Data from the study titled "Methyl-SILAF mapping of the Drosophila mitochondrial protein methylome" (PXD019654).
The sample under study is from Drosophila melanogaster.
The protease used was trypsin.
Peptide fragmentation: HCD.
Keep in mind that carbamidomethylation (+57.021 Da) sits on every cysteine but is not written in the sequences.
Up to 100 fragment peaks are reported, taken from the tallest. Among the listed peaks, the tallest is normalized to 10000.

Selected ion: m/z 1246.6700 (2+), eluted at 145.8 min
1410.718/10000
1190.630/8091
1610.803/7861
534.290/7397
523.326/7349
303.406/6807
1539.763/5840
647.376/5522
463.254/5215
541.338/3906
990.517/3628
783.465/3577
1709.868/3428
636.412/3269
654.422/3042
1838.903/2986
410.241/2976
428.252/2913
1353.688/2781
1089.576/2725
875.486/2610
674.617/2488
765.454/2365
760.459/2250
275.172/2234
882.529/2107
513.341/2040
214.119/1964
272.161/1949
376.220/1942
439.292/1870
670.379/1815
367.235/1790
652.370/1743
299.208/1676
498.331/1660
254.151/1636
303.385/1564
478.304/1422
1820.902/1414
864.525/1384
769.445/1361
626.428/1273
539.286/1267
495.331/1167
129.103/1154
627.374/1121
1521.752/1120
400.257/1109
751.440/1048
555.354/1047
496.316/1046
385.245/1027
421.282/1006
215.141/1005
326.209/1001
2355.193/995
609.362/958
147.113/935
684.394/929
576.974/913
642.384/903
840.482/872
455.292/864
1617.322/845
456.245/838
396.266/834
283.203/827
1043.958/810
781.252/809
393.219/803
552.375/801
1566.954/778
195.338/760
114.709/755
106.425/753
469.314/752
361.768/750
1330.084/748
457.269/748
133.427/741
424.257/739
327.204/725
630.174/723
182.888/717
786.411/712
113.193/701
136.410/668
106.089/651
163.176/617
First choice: GVGLTLIEVAEGYTVDDIIASTGAK
Conf.: confident, 99%
Modifications: none | Molecular formula: C110H182N26O39 | Monoisotopic mass: 2491.3058 Da | Backbone bonds with an ion: 21 of 24
Assigned peaks: 129.103 a2, 147.113 y1, 214.119 b3, 215.141 internal-LT, 254.151 internal-GLT-18, 272.161 internal-GLT, 275.172 y3, 299.208 a4, 327.204 b4, 376.220 y4, 385.245 internal-GLTL, 400.257 a5, 410.241 b5-18, 428.252 b5, 455.292 internal-LIEV, 457.269 internal-TLIE, 463.254 y5, 513.341 a6, 523.326 b6-18, 534.290 y6, 541.338 b6, 626.428 a7, 636.412 b7-18, 647.376 y7, 654.422 b7, 760.459 y8, 765.454 b8-18, 783.465 b8, 864.525 b9-18, 875.486 y9, 882.529 b9, 990.517 y10, 1089.576 y11, 1190.630 y12, 1353.688 y13, 1410.718 y14, 1521.752 y15-18, 1539.763 y15, 1610.803 y16, 1709.868 y17, 1820.902 y18-18, 1838.903 y18